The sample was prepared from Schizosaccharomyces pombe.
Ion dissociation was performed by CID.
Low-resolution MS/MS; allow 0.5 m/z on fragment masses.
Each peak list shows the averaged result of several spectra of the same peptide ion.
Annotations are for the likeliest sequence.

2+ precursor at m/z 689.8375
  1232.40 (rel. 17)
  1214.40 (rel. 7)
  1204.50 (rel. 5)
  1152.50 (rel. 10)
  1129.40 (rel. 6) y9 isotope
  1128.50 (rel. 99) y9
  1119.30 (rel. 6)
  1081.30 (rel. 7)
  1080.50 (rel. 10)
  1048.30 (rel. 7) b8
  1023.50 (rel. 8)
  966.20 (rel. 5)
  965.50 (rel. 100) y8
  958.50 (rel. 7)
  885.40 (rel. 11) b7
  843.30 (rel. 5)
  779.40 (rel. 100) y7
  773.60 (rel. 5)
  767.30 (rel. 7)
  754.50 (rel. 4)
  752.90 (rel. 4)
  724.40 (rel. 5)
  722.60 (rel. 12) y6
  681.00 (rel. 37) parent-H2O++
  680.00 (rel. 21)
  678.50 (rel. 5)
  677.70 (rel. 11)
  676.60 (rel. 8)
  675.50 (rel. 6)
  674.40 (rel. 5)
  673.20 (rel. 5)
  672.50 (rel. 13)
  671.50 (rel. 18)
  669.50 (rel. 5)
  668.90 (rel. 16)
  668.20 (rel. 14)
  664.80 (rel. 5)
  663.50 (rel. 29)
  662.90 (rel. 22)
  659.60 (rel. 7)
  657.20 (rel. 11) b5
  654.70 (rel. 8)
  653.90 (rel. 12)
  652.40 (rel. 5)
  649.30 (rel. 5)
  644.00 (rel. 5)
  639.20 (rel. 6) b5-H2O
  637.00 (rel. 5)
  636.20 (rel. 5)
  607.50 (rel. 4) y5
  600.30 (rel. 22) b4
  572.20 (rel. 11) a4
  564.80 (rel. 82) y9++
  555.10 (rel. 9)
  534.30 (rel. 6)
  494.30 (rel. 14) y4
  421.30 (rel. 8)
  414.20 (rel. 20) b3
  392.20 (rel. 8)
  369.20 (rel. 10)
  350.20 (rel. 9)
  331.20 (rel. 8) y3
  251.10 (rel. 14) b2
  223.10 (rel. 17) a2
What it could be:
1. SYYWGDIYALK: 0.99
Mods: none
Molecular formula: C68H91N13O18
Theoretical neutral mass: 1377.6605 Da
Source protein: Uncharacterized membrane protein C6F6.13c (SPAC607.08c, Q9US10)
Protein's organism: Schizosaccharomyces pombe
Residues whose order the peaks leave open: S1-Y2, A9-K11